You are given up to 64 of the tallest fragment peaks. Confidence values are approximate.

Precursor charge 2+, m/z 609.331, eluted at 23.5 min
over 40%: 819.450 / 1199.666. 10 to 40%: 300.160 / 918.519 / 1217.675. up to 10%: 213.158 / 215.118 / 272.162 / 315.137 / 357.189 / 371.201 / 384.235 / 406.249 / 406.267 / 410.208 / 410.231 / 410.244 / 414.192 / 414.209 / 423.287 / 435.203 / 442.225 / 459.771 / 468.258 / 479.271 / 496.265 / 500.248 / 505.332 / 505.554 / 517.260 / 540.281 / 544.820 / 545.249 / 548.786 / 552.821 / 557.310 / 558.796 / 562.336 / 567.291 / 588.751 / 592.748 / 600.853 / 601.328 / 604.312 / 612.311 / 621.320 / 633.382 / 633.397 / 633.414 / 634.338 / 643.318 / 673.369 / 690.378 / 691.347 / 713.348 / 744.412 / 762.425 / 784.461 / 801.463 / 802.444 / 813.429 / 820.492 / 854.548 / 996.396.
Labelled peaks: y3 = 406.249, y4 = 505.332, y5 = 562.336, y6 = 633.382, y7 = 762.425, y8 = 819.450, y8^2 = 410.231, y9 = 918.519, y9^2 = 459.771, y11^2 = 544.820, b3 = 300.160, b8 = 713.348, y7-H2O = 744.412, b6-H2O = 567.291, a3 = 272.162, precursor = 1217.675
Peptide call: EGIVGEAGVMKK
Conf.: confident
Formula: C52H92N14O17S
Calculated mass: 1216.6486 Da
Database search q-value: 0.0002
Neutral mass: 1216.647 Da

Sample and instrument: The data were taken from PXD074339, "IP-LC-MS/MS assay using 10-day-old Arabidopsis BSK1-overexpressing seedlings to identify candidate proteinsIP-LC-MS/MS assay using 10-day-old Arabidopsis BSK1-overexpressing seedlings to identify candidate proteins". Source species: Arabidopsis thaliana. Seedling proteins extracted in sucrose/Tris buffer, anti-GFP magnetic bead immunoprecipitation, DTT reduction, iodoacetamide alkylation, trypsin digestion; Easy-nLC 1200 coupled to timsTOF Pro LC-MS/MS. Sample details: material: seedlings; time: 10 days; extract: anti-GFP immunoprecipitation. Proteins were cut into peptides with trypsin. Acquisition: CID on timsTOF Pro.